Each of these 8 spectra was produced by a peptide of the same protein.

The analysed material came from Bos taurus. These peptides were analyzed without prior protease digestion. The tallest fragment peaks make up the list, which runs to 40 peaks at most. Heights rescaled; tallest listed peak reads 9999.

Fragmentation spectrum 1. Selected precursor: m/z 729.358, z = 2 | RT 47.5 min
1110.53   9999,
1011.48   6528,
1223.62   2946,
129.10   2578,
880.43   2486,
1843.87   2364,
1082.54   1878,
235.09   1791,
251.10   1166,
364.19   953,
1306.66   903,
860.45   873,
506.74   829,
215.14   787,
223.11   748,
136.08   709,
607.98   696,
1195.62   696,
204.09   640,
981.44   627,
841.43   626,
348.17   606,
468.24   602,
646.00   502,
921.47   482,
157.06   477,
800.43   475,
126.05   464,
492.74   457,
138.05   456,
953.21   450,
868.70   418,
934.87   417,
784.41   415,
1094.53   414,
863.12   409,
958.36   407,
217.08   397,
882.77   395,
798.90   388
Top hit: SYLIHEHMVITD (confidence 99%)
Annotation: imm Y = 136.08, int. IT = 215.14, y(2)-H2O = 217.08, a(2) = 223.11, y(2) = 235.09, b(2) = 251.10, y(3) = 348.17, b(3) = 364.19, b(7) = 880.43, y(8) = 981.44, b(8) = 1011.48, a(9) = 1082.54, y(9) = 1094.53, b(9) = 1110.53, a(10) = 1195.62, b(10) = 1223.62, b(11)-H2O = 1306.66

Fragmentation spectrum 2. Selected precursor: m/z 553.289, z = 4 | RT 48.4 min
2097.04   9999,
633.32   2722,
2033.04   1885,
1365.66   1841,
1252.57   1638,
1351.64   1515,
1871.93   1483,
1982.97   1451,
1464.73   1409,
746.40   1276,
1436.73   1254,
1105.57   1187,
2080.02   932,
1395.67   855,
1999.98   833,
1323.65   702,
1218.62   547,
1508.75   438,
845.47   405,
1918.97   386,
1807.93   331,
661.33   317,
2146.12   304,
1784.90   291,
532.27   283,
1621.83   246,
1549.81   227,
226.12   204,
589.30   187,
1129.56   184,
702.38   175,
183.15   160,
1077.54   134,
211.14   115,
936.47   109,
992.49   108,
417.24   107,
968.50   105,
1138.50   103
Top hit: LPQSYLIHEHM[+15.9949]VITDRIE (confidence 99%)
Annotation: a(2) = 183.15, b(2) = 211.14, int. PQ = 226.12, y(3) = 417.24, y(4) = 532.27, b(5) = 589.30, y(5) = 633.32, b(6) = 702.38, y(6) = 746.40, y(7) = 845.47, y(15)^2 = 936.47, y(9) = 1129.56, b(10) = 1218.62, b(11) = 1365.66, y(11) = 1395.67, a(12) = 1436.73, b(12) = 1464.73, y(12) = 1508.75, y(13) = 1621.83, y(14) = 1784.90, y(15)-CH4SO = 1807.93, y(15) = 1871.93, y(16)-NH3 = 1982.97, y(16) = 1999.98, y(17)-CH4SO = 2033.04, y(17)-NH3 = 2080.02, y(17) = 2097.04

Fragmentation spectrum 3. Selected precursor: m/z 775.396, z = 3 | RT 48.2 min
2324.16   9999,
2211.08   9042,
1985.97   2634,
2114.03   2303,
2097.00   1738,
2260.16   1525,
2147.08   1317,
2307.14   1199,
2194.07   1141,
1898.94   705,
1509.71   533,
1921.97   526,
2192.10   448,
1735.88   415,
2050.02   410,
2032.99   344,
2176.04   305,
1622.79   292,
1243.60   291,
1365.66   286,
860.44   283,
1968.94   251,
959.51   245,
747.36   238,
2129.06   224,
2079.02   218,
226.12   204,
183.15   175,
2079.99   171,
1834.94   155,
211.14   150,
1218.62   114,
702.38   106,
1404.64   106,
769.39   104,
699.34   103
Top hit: LPQSYLIHEHM[+15.9949]VITDRIEN (confidence 99%)
Annotation: a(2) = 183.15, b(2) = 211.14, int. PQ = 226.12, b(6) = 702.38, y(6) = 747.36, p-H2O^3 = 769.39, y(7) = 860.44, y(8) = 959.51, b(10) = 1218.62, y(10) = 1243.60, b(11) = 1365.66, y(12) = 1509.71, y(13) = 1622.79, y(14) = 1735.88, y(15)-CH4SO = 1834.94, y(15) = 1898.94, y(16)-CH4SO = 1921.97, y(16)-NH3 = 1968.94, y(16) = 1985.97, y(17)-CH4SO = 2050.02, y(17)-NH3 = 2097.00, y(17) = 2114.03, y(18)-CH4SO = 2147.08, b(18) = 2192.10, y(18)-NH3 = 2194.07, y(18) = 2211.08, p = 2324.16

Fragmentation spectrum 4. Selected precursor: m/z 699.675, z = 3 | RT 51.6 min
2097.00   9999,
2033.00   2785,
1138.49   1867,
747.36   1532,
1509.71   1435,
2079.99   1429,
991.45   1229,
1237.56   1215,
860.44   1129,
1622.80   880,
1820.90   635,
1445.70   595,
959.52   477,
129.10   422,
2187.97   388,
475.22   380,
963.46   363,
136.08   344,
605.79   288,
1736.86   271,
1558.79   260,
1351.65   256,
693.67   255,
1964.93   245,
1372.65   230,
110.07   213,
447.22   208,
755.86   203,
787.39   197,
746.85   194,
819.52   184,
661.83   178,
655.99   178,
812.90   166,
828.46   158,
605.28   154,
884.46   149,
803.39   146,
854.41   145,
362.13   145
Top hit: [-17.0265]-QSYLIHEHM[+15.9949]VITDRIEN (confidence 99%)
Annotation: imm H = 110.07, imm Y = 136.08, b(3) = 362.13, a(4) = 447.22, b(4) = 475.22, p-H2O^3 = 693.67, y(12)-NH3^2 = 746.85, y(6) = 747.36, y(13)-NH3^2 = 803.39, b(7) = 854.41, y(7) = 860.44, y(8) = 959.52, a(8) = 963.46, b(8) = 991.45, b(9) = 1138.49, b(10) = 1237.56, y(11) = 1372.65, y(12)-CH4SO = 1445.70, y(12) = 1509.71, y(13)-CH4SO = 1558.79, y(13) = 1622.80, b(16) = 1964.93, p = 2097.00

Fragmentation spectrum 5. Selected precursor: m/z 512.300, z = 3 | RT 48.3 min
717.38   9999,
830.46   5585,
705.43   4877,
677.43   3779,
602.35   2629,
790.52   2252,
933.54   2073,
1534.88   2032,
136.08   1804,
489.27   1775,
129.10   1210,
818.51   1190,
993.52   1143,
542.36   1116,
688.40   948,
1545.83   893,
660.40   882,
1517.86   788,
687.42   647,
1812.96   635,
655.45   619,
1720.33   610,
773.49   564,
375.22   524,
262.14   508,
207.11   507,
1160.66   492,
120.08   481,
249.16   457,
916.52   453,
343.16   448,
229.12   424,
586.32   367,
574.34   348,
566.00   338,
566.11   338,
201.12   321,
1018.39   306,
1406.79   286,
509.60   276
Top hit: KKLTAYLDLNLDK (confidence 99%)
Annotation: b(2)^2 = 129.10, imm Y = 136.08, int. LD-CO = 201.12, int. LD = 229.12, y(2) = 262.14, int. DLN = 343.16, y(3) = 375.22, y(4) = 489.27, b(5) = 542.36, y(5) = 602.35, a(6) = 677.43, b(6)-H2O = 687.42, b(6)-NH3 = 688.40, b(6) = 705.43, y(6) = 717.38, a(7) = 790.52, b(7) = 818.51, y(7) = 830.46, b(8)-NH3 = 916.52, b(8) = 933.54, y(8) = 993.52, b(10) = 1160.66, y(12) = 1406.79, p = 1534.88

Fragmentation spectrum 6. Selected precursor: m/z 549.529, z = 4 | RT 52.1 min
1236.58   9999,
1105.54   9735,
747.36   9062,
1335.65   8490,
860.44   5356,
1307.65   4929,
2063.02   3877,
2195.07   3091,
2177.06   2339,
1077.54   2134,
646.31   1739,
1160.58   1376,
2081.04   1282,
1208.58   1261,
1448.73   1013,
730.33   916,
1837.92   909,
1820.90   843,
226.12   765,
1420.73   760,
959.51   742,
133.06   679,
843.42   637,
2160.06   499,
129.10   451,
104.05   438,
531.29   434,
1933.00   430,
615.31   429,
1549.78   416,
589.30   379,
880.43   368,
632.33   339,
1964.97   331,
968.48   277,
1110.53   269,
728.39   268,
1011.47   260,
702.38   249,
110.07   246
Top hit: PQSYLIHEHMVITDRIEN (confidence 99%)
Annotation: imm M = 104.05, imm H = 110.07, y(1) = 133.06, b(2) = 226.12, y(4) = 531.29, b(5) = 589.30, y(5) = 646.31, b(6) = 702.38, y(6)-NH3 = 730.33, y(6) = 747.36, y(7)-NH3 = 843.42, y(7) = 860.44, y(8) = 959.51, b(8) = 968.48, a(9) = 1077.54, b(9) = 1105.54, a(10) = 1208.58, b(10) = 1236.58, a(11) = 1307.65, b(11) = 1335.65, a(12) = 1420.73, b(12) = 1448.73, b(13) = 1549.78, b(15) = 1820.90, b(17) = 2063.02, p = 2195.07

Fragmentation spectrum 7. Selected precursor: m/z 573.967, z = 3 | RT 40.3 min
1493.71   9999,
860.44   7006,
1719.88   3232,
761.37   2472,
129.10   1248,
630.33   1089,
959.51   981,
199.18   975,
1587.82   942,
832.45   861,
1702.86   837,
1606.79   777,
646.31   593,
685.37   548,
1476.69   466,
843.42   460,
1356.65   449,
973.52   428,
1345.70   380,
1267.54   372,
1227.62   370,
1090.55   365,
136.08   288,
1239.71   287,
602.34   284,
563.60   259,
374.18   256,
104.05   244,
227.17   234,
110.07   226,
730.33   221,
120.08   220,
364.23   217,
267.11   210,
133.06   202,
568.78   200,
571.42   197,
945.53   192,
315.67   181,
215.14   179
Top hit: LIHEHMVITDRIEN (confidence 99%)
Annotation: imm M = 104.05, imm H = 110.07, y(1) = 133.06, a(2) = 199.18, int. IT = 215.14, b(2) = 227.17, int. HE = 267.11, b(5)^2 = 315.67, b(3) = 364.23, y(6)^2 = 374.18, a(5) = 602.34, b(5) = 630.33, y(5) = 646.31, y(6)-NH3 = 730.33, b(6) = 761.37, a(7) = 832.45, y(7)-NH3 = 843.42, b(7) = 860.44, a(8) = 945.53, y(8) = 959.51, b(8) = 973.52, y(9) = 1090.55, y(10) = 1227.62, b(11) = 1345.70, y(11) = 1356.65, y(12)-NH3 = 1476.69, y(12) = 1493.71, b(13) = 1587.82, y(13) = 1606.79, p = 1719.88

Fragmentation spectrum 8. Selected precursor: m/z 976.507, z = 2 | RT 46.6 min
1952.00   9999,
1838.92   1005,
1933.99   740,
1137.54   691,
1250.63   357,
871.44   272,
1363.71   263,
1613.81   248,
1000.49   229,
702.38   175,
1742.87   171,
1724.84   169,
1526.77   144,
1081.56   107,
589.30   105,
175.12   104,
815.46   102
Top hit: LPQSYLIHEHMVITDR (confidence 99%)
Annotation: y(1) = 175.12, b(5) = 589.30, b(6) = 702.38, b(7) = 815.46, y(7) = 871.44, y(8) = 1000.49, b(9) = 1081.56, y(9) = 1137.54, y(10) = 1250.63, y(11) = 1363.71, y(12) = 1526.77, y(13) = 1613.81, y(14)-NH3 = 1724.84, y(15) = 1838.92, p = 1952.00

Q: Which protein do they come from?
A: Integral membrane protein 2B (ITM2B, Q3T0P7).

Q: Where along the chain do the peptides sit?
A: KKLTAYLDLNLDK (151-163), LPQSYLIHEHMVITDR (193-208), LPQSYLIHEHMVITDRIE (193-210), LPQSYLIHEHMVITDRIEN (193-211), PQSYLIHEHMVITDRIEN (194-211), QSYLIHEHMVITDRIEN (195-211), SYLIHEHMVITD (196-207), LIHEHMVITDRIEN (198-211).

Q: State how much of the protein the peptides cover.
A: 32 of 266 residues covered (12%).